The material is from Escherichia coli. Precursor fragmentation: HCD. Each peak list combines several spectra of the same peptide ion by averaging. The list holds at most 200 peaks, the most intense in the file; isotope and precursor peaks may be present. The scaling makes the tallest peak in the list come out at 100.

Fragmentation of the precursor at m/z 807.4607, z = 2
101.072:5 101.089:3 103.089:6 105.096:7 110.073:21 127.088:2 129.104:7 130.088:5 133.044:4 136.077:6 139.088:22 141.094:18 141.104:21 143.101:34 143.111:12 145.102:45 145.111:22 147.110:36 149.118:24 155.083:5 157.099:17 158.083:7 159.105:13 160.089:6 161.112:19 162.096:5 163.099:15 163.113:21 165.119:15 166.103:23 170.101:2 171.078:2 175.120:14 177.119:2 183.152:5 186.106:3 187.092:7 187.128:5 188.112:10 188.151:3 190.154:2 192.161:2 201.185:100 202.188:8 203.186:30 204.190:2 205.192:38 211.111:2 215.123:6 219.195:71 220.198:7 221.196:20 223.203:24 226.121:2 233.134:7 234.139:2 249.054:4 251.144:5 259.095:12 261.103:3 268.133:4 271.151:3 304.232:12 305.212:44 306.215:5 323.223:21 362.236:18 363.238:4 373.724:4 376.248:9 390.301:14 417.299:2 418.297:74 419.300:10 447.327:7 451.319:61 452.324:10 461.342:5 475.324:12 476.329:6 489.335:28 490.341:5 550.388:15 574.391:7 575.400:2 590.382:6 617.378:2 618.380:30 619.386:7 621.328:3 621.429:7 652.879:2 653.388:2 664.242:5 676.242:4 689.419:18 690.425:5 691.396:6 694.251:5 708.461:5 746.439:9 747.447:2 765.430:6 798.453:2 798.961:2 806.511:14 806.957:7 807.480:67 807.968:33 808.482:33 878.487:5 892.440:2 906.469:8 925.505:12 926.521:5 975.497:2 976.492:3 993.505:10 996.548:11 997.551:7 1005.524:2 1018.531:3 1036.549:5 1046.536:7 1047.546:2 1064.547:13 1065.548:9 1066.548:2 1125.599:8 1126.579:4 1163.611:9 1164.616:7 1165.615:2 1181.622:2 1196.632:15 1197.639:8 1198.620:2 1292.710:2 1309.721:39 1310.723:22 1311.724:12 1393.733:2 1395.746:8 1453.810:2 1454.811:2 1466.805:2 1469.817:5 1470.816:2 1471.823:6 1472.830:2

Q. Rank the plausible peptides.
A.
* (itraq8)-LAEAGC(cam)SAVK(itraq8), high

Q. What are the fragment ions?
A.
* 451.319 = y1
* 550.388 = y2
* 621.429 = y3
* 708.461 = y4
* 925.505 = y6
* 996.548 = y7
* 1125.599 = y8
* 1196.632 = y9
* 418.297 = b1
* 489.335 = b2
* 618.380 = b3
* 689.419 = b4
* 746.439 = b5
* 906.469 = b6
* 993.505 = b7
* 1064.547 = b8
* 1163.611 = b9
* 975.497 = b7-H2O
* 1046.536 = b8-H2O
* 390.301 = a1
* 461.342 = a2
* 590.382 = a3
* 878.487 = a6
* 1036.549 = a8
* 798.453 = parent-H2O^2+
* 133.044 = imm(C(cam))
* 305.212 = whole tag
* 306.215 = whole tag M+1
* 419.300 = b1 M+1
* 452.324 = y1 M+1
* 490.341 = b2 M+1
* 619.386 = b3 M+1
* 690.425 = b4 M+1
* 747.447 = b5 M+1
* 798.961 = parent-H2O^2+ M+1
* 926.521 = y6 M+1
* 976.492 = b7-H2O M+1
* 997.551 = y7 M+1
* 1047.546 = b8-H2O M+1
* 1065.548 = b8 M+1
* 1066.548 = b8 M+2
* 1164.616 = b9 M+1
* 1165.615 = b9 M+2
* 1197.639 = y9 M+1

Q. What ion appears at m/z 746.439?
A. The ion b5 gives the peak at m/z 746.439; it corresponds to the first 5 residues (LAEAG), charge 1+.

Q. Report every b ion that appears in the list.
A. b1, b2, b3, b4, b5, b6, b7, b8 and b9.

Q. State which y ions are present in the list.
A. y1, y2, y3, y4, y6, y7, y8 and y9.